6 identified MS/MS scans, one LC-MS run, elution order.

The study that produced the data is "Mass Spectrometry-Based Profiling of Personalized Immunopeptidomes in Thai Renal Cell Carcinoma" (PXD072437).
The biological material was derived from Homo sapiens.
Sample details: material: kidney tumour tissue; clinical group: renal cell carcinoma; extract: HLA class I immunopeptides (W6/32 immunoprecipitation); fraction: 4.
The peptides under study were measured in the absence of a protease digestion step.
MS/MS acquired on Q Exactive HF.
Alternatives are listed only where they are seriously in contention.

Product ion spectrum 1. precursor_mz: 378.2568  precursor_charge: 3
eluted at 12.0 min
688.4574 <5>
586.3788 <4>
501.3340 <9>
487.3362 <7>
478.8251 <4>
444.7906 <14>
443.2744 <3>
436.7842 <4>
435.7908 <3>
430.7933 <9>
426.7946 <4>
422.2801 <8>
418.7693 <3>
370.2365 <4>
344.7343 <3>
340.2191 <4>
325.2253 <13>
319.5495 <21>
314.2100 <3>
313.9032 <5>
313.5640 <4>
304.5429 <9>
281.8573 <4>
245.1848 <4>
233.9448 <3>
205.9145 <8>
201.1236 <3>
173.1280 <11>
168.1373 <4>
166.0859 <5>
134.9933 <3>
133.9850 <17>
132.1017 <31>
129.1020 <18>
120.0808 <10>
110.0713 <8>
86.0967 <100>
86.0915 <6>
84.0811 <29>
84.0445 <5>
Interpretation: KRKFKSLLL
Assignment confidence: strong, 90%
Species: Homo sapiens
Fragment annotation: y1 (132.1017); y2 (245.1848); b5 (688.4574); b5²⁺ (344.7343); b7²⁺ (444.7906); b8²⁺ (501.3340); b7-H2O²⁺ (435.7908); internal-SL-CO (173.1280); internal-SL (201.1236); K-NH3 immonium (84.0811); L/I immonium (86.0967); F immonium (120.0808)

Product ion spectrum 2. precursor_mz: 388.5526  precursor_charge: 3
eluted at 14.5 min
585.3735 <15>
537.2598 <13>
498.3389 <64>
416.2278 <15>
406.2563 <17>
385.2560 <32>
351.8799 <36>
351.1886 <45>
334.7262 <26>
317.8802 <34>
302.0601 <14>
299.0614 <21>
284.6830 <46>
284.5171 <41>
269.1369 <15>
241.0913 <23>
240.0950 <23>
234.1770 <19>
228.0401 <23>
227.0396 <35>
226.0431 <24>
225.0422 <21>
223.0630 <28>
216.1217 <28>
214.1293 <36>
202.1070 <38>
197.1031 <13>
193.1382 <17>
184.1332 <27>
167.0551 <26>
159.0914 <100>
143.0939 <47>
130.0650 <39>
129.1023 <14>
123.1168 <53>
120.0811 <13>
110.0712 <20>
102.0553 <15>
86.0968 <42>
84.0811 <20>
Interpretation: GRHWEPLRL
Assignment confidence: very strong, 98%
Species: Homo sapiens
Fragment annotation: y4 (498.3389); b2 (214.1293); b3 (351.1886); b4²⁺ (269.1369); b2-NH3 (197.1031); L/I immonium (86.0968); E immonium (102.0553); H immonium (110.0712); W immonium (159.0914)

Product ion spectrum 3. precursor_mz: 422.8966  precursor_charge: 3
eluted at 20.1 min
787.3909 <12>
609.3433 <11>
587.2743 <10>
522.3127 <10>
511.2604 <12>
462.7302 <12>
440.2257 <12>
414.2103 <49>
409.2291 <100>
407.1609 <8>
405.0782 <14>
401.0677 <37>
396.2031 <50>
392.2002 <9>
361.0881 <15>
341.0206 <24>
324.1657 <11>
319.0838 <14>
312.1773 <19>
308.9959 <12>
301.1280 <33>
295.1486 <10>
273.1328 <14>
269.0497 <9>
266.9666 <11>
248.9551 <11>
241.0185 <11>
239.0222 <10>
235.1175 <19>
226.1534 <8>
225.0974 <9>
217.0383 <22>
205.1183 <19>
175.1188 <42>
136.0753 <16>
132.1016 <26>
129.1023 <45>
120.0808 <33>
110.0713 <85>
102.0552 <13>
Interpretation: HYLPFSLPHR
Assignment confidence: very strong, 99%
Species: Homo sapiens
Fragment annotation: y1 (175.1188); y2 (312.1773); y3 (409.2291); y3²⁺ (205.1183); y4 (522.3127); y5 (609.3433); b2 (301.1280); b3 (414.2103); b4 (511.2604); y2-NH3 (295.1486); y3-NH3 (392.2002); b3-H2O (396.2031); a2 (273.1328); internal-PH (235.1175); H immonium (110.0713); F immonium (120.0808); Y immonium (136.0753)

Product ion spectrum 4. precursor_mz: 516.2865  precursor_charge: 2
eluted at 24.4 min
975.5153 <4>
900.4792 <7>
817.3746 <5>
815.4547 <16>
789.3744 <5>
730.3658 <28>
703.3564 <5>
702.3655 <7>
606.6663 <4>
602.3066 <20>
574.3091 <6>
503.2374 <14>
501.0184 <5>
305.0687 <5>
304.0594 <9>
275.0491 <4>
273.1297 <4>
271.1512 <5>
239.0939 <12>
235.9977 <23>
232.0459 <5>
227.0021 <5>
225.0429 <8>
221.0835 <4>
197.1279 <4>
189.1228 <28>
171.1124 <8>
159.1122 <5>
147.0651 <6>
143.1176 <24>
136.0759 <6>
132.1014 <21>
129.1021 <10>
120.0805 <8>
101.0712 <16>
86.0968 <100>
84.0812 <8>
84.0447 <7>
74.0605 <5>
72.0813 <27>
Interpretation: NRTMVQLGI
Assignment confidence: very strong, 99%
Fragment annotation: y1 (132.1014); y2 (189.1228); b2 (271.1512); b4 (503.2374); b5 (602.3066); b6 (730.3658); b8 (900.4792); y2-H2O (171.1124); a5 (574.3091); a6 (702.3655); V immonium (72.0813); T immonium (74.0605); Q-NH3 immonium (84.0447); L/I immonium (86.0968); Q immonium (101.0712)

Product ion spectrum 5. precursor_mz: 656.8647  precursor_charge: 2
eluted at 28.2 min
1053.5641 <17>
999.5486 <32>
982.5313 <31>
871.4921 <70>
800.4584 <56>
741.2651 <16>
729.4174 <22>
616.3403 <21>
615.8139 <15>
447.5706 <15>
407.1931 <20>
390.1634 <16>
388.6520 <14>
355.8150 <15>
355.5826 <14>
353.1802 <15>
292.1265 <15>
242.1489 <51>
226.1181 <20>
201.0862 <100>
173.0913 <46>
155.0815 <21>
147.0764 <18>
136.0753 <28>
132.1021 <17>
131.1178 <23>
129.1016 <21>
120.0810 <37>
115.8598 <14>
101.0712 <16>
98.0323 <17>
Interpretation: AELQAALERQAL
Assignment confidence: very strong, 98%
Species: Homo sapiens
Fragment annotation: y1 (132.1021); y5 (616.3403); y6 (729.4174); y7 (800.4584); y8 (871.4921); y9 (999.5486); b2 (201.0862); b9 (982.5313); a2 (173.0913); internal-LQ (242.1489); Q immonium (101.0712)

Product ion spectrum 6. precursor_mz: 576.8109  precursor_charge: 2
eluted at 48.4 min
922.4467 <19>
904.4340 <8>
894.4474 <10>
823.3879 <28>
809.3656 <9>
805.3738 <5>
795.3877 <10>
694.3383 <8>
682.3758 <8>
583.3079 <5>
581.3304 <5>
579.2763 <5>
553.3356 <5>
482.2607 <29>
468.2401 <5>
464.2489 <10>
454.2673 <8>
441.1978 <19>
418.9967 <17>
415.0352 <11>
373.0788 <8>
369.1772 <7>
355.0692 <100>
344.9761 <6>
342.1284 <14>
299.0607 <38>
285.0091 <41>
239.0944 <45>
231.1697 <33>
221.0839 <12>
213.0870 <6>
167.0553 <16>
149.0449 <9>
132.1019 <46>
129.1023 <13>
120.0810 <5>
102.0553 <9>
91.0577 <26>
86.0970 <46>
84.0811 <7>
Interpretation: [Gln->pyro-Glu]-QEKLPDEVVL
Assignment confidence: very strong, 99%
Species: Homo sapiens
Fragment annotation: y1 (132.1019); y2 (231.1697); b3 (369.1772); b4 (482.2607); b6 (694.3383); b7 (823.3879); b8 (922.4467); b4-H2O (464.2489); b7-H2O (805.3738); b8-H2O (904.4340); a2 (213.0870); a4 (454.2673); a7 (795.3877); internal-PDE (342.1284); internal-PDEV (441.1978); K-NH3 immonium (84.0811); L/I immonium (86.0970); E immonium (102.0553)